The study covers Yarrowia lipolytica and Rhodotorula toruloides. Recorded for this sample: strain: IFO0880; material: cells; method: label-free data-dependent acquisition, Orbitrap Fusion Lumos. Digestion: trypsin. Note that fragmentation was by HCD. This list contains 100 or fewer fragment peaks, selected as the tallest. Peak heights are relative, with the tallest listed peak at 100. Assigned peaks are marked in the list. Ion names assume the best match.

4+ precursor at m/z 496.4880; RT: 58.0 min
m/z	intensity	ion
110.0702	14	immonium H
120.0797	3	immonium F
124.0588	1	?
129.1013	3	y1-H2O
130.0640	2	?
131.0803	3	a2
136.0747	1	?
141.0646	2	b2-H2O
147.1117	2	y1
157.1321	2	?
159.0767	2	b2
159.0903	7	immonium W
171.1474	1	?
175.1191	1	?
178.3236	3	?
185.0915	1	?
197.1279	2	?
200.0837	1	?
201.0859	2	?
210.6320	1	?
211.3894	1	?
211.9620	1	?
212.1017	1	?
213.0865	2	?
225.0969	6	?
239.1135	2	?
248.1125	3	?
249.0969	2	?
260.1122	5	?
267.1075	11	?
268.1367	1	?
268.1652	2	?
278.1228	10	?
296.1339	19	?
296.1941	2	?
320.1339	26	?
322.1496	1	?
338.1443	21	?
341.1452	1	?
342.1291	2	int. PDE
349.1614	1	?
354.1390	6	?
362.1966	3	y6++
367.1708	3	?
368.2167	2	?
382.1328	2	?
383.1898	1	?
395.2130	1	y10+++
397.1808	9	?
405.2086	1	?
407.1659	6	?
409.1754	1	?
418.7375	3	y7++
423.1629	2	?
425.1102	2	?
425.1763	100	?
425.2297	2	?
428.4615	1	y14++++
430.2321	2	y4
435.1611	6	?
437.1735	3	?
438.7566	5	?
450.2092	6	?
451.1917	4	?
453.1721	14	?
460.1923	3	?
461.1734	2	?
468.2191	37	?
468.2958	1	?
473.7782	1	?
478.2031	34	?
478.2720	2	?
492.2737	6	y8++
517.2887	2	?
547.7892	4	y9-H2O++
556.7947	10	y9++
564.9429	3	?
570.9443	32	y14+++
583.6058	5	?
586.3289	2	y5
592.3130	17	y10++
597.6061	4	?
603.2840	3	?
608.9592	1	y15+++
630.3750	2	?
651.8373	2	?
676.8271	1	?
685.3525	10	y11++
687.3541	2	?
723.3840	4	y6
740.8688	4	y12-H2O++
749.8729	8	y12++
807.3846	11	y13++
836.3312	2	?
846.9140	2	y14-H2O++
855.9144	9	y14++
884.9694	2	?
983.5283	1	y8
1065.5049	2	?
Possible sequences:
1. ASNPDEWAEFLHRPGEK | very strong
Mods: none | Calculated mass: 1981.9282 Da | Bonds covered: 13 of 16 | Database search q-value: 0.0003 | Measured neutral mass: 1981.923 Da | Order taken from the database: A1-S2, P14-E16